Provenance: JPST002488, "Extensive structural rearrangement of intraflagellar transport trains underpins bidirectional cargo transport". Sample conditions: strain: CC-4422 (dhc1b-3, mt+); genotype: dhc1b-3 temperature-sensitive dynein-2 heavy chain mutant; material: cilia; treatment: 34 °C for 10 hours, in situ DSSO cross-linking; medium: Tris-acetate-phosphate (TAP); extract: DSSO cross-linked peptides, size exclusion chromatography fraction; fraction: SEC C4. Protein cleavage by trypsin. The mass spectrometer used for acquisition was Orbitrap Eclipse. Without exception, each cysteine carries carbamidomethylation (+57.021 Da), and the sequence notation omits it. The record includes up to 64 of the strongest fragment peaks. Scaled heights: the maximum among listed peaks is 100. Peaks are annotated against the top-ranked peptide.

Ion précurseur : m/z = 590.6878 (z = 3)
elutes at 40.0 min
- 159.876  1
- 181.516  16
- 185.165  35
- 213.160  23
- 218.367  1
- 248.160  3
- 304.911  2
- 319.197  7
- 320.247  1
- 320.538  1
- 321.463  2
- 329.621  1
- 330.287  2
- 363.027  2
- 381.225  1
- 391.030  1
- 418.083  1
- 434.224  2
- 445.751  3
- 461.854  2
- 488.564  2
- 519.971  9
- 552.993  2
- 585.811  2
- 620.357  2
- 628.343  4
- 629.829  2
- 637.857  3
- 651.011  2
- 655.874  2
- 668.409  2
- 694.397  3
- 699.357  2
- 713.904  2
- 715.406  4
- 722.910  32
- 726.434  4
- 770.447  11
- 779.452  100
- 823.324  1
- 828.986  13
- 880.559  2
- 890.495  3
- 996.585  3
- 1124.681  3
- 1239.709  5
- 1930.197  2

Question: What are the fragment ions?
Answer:
  248.160 y2
  319.197 y3
  434.224 y4
  890.495 y8
  445.751 y8^2+
  637.857 y11^2+
  694.397 y12^2+
  722.910 y13^2+
  779.452 y14^2+
  519.971 y14^3+
  828.986 y15^2+
  552.993 y15^3+
  213.160 b2
  880.559 b8
  726.434 b13^2+
  713.904 y13-H2O^2+
  770.447 y14-H2O^2+
  185.165 a2

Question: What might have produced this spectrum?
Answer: IVLGLIRDSIQKDATK
Confidence in the match: 0.99
Runners-up: n/a